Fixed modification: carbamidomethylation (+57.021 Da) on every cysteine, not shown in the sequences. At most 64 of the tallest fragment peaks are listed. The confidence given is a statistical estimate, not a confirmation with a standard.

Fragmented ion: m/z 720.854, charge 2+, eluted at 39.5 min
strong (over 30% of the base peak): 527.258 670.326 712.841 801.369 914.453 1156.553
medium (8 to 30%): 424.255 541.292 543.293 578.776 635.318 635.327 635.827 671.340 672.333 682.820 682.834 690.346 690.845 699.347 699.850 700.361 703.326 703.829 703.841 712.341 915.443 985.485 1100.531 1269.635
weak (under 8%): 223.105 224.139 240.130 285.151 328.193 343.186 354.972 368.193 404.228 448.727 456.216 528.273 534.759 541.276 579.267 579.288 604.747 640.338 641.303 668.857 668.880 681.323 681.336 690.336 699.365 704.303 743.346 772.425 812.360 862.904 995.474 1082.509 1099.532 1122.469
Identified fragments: 404.228 = y4 | 541.292 = y5 | 670.326 = y6 | 801.369 = y7 | 914.453 = y8 | 985.485 = y9 | 1099.532 = y10 | 1156.553 = y11 | 578.776 = y11 2+ | 1269.635 = y12 | 635.318 = y12 2+ | 285.151 = b2 | 456.216 = b4 | 527.258 = b5 | 640.338 = b6 | 448.727 = y8-H2O 2+ | 1082.509 = y10-NH3 | 712.341 = parent-NH3 2+
Candidate sequences:
#1 (+43.01)-QIGNAIMEHTGAR (0.90)
Modifications: carbamylation on the N-terminus
Elemental formula: C58H97N21O20S
Intensity explained: 47%
Bond coverage: 9 of 12
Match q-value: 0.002
Protein's organism: Candidatus Lokiarchaeum
Order not fixed by the main ion series: T10-R13

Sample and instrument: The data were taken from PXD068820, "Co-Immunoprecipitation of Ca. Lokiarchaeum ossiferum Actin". Source organism: Candidatus Lokiarchaeum ossiferum. The sample: material: formaldehyde-crosslinked cell lysate; treatment: anti-Lokiactin antibody pull-down; extract: immunoprecipitation, on-bead digest. Digested with trypsin. Instrument used: timsTOF HT.